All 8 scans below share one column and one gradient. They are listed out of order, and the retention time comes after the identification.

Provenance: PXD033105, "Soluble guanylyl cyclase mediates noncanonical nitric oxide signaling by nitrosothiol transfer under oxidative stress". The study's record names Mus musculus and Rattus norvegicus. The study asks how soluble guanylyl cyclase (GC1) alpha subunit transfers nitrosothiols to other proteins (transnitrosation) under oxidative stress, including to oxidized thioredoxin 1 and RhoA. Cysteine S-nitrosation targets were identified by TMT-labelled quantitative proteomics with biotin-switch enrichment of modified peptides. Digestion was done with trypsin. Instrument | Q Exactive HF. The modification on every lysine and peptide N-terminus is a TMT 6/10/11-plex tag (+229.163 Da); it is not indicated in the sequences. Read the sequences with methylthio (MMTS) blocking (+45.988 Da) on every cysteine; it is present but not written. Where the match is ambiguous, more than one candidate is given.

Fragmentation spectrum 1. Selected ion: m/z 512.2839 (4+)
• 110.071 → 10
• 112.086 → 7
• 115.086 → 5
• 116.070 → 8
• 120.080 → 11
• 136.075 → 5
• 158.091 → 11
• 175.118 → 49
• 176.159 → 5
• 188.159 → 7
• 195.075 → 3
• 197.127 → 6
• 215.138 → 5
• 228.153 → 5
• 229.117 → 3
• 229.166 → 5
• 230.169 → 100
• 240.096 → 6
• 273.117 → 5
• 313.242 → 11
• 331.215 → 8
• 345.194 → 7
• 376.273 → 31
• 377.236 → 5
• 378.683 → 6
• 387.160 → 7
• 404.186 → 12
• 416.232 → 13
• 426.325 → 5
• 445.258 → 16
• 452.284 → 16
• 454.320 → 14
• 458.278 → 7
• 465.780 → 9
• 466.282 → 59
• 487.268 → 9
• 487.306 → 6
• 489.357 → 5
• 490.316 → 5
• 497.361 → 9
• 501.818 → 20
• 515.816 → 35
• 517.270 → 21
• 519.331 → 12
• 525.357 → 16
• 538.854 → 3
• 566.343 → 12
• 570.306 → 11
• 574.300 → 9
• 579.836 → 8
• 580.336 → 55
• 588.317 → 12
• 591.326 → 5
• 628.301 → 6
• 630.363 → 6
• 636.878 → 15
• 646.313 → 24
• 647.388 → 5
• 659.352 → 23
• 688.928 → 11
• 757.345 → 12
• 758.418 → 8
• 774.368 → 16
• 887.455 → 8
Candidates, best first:
  TNEKVELQELNDR: almost certain
Peaks accounted for:
ion	m/z
cleaved tag	230.169
b4++	466.282
b6++	580.336
y1+	175.118
b5++	515.816
y5+	646.313
y4+	517.270
b2+	445.258
y6+	774.368
b7++	636.878
y3+	404.186
y6-NH3+	757.345
y1-NH3+	158.091
b3+	574.300
b1+	331.215
y7+	887.455
y3-NH3+	387.160
imm R-NH3	112.086
y5-H2O+	628.301
y6-H2O++	378.683
int. EK	487.306
y2-NH3+	273.117
int. VE	229.117
Recorded at 108.9 min

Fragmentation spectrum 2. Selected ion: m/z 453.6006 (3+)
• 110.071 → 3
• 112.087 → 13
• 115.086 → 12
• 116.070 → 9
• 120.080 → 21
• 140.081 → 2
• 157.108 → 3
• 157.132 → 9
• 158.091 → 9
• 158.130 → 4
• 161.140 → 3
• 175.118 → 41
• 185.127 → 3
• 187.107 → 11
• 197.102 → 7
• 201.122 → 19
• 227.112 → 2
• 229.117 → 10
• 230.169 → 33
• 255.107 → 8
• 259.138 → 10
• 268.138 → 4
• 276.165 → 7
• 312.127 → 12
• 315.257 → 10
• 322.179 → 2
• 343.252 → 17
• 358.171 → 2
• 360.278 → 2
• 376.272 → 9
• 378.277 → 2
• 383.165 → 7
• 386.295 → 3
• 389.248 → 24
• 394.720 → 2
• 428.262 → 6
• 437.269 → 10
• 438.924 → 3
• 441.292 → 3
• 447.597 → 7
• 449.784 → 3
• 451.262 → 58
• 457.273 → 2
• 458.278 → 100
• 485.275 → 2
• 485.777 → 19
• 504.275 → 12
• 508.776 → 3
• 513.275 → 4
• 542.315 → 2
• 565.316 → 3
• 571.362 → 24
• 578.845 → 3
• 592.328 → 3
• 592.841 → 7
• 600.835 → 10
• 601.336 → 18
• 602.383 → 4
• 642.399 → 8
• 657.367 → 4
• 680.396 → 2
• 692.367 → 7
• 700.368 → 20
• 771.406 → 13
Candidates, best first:
  LDIAGRDITR: almost certain
Peaks accounted for:
ion	m/z
b2+	458.278
y8++	451.262
y1+	175.118
cleaved tag	230.169
b3+	571.362
y3+	389.248
y6-NH3+	700.368
int. DI-CO	201.122
b7++	485.777
b1+	343.252
y7-NH3+	771.406
imm R-NH3	112.087
y4+	504.275
int. DI	229.117
y2-NH3+	259.138
a1+	315.257
y1-NH3+	158.091
int. IA-CO	157.132
b4+	642.399
y2+	276.165
precursor-H2O+++	447.597
b9++	592.841
b6++	428.262
y9++	508.776
y1-H2O+	157.108
int. IA	185.127
b8++	542.315
y7++	394.720
y5-NH3++	322.179
Recorded at 107.8 min

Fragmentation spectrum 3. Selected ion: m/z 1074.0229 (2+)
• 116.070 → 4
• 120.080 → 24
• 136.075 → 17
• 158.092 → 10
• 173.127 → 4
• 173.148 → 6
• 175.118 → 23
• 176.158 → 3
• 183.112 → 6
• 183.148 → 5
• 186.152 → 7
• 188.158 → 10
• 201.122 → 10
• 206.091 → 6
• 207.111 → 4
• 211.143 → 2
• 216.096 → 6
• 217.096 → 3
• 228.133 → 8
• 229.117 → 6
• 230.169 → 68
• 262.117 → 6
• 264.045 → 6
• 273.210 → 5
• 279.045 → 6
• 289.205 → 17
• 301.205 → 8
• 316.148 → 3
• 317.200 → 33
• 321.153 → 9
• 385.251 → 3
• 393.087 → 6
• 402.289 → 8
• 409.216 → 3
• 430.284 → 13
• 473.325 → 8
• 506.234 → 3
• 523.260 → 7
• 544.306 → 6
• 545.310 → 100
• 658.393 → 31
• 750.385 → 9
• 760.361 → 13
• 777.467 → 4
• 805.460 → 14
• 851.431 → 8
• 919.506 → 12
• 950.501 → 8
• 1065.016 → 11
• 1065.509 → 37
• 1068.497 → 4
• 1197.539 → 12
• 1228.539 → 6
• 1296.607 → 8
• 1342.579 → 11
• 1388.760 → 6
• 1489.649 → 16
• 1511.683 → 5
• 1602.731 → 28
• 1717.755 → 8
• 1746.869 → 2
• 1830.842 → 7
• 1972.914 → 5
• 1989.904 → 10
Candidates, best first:
  SLDLFNCEVTNLNAYR: almost certain
Peaks accounted for:
ion	m/z
b3+	545.310
cleaved tag	230.169
precursor-NH3++	1065.509
b1+	317.200
b4+	658.393
y13+	1602.731
imm F	120.080
y1+	175.118
a1+	289.205
imm Y	136.075
y12+	1489.649
b5+	805.460
b2+	430.284
b8+	1197.539
b6+	919.506
y11+	1342.579
precursor-H2O++	1065.016
int. VT	201.122
y1-NH3+	158.092
y2-NH3+	321.153
y6+	750.385
a2+	402.289
b9+	1296.607
int. NL	228.133
y7+	851.431
y14+	1717.755
y8+	950.501
y15+	1830.842
y4+	523.260
int. NCE	393.087
int. VT-H2O	183.112
int. LD	229.117
int. NC	264.045
y10+	1228.539
int. CE	279.045
int. TN	216.096
int. FN	262.117
b15+	1972.914
int. VT-CO	173.127
a5+	777.467
b7+	1068.497
y3+	409.216
y4-NH3+	506.234
Recorded at 171.3 min

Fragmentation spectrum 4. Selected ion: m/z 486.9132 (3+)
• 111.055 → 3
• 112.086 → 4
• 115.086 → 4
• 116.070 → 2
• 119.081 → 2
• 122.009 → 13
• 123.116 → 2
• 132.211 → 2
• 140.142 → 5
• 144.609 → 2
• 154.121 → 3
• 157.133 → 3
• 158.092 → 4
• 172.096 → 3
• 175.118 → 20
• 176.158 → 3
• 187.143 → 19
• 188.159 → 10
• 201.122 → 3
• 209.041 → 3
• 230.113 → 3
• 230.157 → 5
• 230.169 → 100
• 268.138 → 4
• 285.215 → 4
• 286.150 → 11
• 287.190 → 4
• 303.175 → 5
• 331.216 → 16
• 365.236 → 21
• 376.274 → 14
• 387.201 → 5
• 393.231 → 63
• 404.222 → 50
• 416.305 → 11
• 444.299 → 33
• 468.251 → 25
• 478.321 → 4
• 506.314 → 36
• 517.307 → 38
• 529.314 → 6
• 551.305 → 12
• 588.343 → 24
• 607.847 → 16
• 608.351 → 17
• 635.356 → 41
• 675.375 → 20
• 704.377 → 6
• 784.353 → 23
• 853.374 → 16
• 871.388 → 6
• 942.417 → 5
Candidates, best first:
  YLECSALTQR: almost certain
Peaks accounted for:
ion	m/z
cleaved tag	230.169
b1+	393.231
y3+	404.222
b3+	635.356
y4+	517.307
b2+	506.314
y5+	588.343
b4+	784.353
a1+	365.236
y1+	175.118
y6+	675.375
b5-H2O+	853.374
y2-NH3+	286.150
b5+	871.388
y2+	303.175
b6+	942.417
a2+	478.321
y1-NH3+	158.092
imm R-NH3	112.086
int. TQ	230.113
Recorded at 160.6 min

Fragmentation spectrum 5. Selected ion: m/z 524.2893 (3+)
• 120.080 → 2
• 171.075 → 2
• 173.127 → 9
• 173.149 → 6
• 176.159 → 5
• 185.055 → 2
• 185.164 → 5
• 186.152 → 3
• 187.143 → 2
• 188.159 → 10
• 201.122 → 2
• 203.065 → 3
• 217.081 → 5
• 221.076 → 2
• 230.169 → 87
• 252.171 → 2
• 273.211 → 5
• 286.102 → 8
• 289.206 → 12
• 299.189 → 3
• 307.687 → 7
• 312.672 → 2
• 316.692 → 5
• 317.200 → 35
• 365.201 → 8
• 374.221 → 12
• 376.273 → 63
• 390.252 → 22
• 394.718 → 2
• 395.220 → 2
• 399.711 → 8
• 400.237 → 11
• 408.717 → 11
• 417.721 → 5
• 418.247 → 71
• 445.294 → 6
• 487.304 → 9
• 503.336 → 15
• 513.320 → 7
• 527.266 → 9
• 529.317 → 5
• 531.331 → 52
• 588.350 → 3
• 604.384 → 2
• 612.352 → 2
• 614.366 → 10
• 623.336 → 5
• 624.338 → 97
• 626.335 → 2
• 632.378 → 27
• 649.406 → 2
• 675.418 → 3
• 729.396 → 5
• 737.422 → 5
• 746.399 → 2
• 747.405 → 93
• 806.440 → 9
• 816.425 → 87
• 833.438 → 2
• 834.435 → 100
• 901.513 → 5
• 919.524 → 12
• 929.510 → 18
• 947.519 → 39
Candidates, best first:
  STLTDSLVCK: almost certain
Peaks accounted for:
ion	m/z
b6+	834.435
y3+	624.338
b5+	747.405
b6-H2O+	816.425
cleaved tag	230.169
b2+	418.247
y1+	376.273
b3+	531.331
b7+	947.519
b1+	317.200
b4+	632.378
a2+	390.252
b7-H2O+	929.510
a3+	503.336
a7+	919.524
a1+	289.206
b2-H2O+	400.237
b4-H2O+	614.366
y5-H2O+	806.440
int. SL-CO	173.127
b3-H2O+	513.320
y4+	737.422
b5-H2O+	729.396
int. TD	217.081
int. DS	203.065
int. DS-H2O	185.055
int. SL	201.122
y3++	312.672
a4+	604.384
Recorded at 162.6 min

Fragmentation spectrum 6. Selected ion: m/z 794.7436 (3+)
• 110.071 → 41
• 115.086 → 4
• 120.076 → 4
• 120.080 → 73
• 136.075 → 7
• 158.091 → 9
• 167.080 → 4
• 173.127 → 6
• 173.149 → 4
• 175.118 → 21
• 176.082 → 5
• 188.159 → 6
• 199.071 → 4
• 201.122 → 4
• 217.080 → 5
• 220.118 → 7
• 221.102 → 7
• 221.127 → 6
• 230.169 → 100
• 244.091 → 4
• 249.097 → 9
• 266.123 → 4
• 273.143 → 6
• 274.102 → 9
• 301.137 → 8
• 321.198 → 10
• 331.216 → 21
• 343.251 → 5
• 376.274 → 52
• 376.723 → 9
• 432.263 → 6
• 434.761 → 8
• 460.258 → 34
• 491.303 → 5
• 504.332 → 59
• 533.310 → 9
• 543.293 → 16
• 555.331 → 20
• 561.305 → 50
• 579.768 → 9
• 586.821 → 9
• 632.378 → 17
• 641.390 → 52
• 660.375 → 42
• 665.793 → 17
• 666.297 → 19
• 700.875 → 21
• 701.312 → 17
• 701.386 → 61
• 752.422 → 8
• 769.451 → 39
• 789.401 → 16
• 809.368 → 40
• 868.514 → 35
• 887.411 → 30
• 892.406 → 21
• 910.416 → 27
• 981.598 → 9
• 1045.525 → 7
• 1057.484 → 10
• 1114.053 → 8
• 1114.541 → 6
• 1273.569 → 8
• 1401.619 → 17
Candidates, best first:
  TETVCTFTDGALVQHQK: almost certain
Peaks accounted for:
ion	m/z
cleaved tag	230.169
imm F	120.080
y2+	504.332
y1+	376.274
y3+	641.390
b3+	561.305
b4+	660.375
imm H	110.071
b5+	809.368
y4+	769.451
y5+	868.514
b2+	460.258
b6+	910.416
b1+	331.216
b6-H2O+	892.406
y8++	555.331
b11+	1401.619
a4+	632.378
b3-H2O+	543.293
y3++	321.198
b7+	1057.484
y6+	981.598
a3+	533.310
int. TDG	274.102
b9+	1273.569
y5++	434.761
y4-NH3+	752.422
int. TV-CO	173.127
a2+	432.263
y6++	491.303
int. TD	217.080
int. QH	266.123
int. TV	201.122
int. DGA	244.091
int. TD-H2O	199.071
Recorded at 156.4 min

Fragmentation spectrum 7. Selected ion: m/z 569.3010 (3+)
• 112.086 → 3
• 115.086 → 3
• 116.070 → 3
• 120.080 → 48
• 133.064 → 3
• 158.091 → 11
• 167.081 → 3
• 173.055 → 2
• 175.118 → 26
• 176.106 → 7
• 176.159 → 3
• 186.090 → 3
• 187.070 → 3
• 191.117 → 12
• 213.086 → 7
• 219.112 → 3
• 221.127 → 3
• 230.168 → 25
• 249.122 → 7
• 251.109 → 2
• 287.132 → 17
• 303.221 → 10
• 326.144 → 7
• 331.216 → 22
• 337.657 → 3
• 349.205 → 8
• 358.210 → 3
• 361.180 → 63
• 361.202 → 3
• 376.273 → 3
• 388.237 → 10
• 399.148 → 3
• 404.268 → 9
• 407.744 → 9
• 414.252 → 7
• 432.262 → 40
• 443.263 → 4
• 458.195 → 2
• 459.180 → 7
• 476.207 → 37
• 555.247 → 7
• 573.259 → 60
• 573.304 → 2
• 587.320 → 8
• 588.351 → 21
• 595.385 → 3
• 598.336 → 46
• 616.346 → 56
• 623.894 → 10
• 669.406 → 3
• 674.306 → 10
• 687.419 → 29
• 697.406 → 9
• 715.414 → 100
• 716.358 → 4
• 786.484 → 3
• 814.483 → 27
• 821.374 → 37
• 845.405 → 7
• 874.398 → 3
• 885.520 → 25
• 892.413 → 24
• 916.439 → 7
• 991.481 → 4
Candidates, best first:
  TTPSVVAFTPDGER: almost certain
Peaks accounted for:
ion	m/z
b5+	715.414
y3+	361.180
y5+	573.259
b4+	616.346
imm F	120.080
b4-H2O+	598.336
b2+	432.262
y7+	821.374
y4+	476.207
a5+	687.419
b6+	814.483
y1+	175.118
cleaved tag	230.168
b7+	885.520
y8+	892.413
b1+	331.216
a4+	588.351
y5++	287.132
int. AF-CO	191.117
y1-NH3+	158.091
a1+	303.221
y6+	674.306
a2+	404.268
b5-H2O+	697.406
y5-H2O+	555.247
b2-H2O+	414.252
y4-NH3+	459.180
int. PD	213.086
int. FT	249.122
y9+	991.481
imm R-NH3	112.086
int. GE	187.070
y8-H2O+	874.398
y6++	337.657
int. FT-CO	221.127
int. AF	219.112
a6+	786.484
int. PDGE	399.148
int. DG	173.055
y4-H2O+	458.195
Recorded at 136.4 min

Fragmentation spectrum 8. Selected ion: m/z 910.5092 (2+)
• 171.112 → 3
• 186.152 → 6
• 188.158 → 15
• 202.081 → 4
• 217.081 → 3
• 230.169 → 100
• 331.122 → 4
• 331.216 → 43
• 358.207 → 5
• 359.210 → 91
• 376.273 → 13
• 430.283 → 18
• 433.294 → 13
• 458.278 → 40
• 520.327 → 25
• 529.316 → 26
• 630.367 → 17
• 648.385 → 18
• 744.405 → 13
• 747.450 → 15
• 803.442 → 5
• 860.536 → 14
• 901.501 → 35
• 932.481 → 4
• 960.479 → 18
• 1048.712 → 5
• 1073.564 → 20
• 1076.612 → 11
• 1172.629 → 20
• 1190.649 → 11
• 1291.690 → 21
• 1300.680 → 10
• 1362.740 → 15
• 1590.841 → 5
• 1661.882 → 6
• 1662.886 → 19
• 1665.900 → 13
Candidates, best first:
  EVATNSELVQSGK: almost certain
Peaks accounted for:
ion	m/z
cleaved tag	230.169
b1+	359.210
a1+	331.216
b2+	458.278
precursor-H2O++	901.501
b3+	529.316
y3+	520.327
y10+	1291.690
b9+	1172.629
b8+	1073.564
y4+	648.385
b7+	960.479
a2+	430.283
b4+	630.367
y11+	1362.740
y5+	747.450
y6+	860.536
b5+	744.405
y1+	376.273
y2+	433.294
y8+	1076.612
y9+	1190.649
b10+	1300.680
a7+	932.481
int. NSE	331.122
int. NS	202.081
int. VA	171.112
int. SE	217.081
Recorded at 107.5 min